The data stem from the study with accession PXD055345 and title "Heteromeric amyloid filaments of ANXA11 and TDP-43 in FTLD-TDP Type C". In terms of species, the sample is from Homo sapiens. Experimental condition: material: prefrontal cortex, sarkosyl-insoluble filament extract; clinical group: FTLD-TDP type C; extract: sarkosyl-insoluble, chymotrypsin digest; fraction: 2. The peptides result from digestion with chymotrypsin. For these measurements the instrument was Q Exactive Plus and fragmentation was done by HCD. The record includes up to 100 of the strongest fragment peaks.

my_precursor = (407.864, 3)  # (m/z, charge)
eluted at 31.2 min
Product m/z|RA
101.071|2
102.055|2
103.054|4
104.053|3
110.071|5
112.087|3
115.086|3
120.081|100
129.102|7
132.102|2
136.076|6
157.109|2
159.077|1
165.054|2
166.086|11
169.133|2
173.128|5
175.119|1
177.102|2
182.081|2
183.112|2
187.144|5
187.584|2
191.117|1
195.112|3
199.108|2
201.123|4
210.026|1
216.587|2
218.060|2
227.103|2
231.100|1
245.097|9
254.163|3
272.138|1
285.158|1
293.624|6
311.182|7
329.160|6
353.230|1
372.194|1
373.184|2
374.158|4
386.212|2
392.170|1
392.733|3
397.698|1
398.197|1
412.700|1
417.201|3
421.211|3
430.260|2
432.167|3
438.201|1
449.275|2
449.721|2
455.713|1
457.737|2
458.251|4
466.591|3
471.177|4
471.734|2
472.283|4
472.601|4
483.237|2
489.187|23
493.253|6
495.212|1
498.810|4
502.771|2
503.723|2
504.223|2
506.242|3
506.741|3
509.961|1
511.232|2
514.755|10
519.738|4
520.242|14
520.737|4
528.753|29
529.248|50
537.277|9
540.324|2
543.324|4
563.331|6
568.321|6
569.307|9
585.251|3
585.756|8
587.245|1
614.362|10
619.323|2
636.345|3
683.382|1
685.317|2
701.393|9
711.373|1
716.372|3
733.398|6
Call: GC[+57.0215]RDPVRTNF
Est. probability: 0.99
Alternatives: -
PTMs: carbamidomethylation on C2; Theoretical neutral mass: 1220.5720 Da; Explained intensity: 45%; Stretches of unproven order: G1-C2
Assignments: 112.087 [immonium R-NH3] | 120.081 [immonium F] | 166.086 [y1] | 187.584 [b3^2] | 218.060 [b2] | 245.097 [b4^2] | 272.138 [internal-RD] | 293.624 [b5^2] | 353.230 [internal-PVR] | 374.158 [b3] | 412.700 [b7-NH3^2] | 421.211 [b7^2] | 432.167 [internal-C[+57.0215]RD] | 471.177 [b4-H2O] | 471.734 [b8^2] | 489.187 [b4] | 502.771 [y8^2] | 528.753 [b9^2] | 537.277 [y4] | 568.321 [internal-PVRTN] | 619.323 [y5-NH3] | 636.345 [y5] | 685.317 [b6] | 716.372 [y6-NH3] | 733.398 [y6]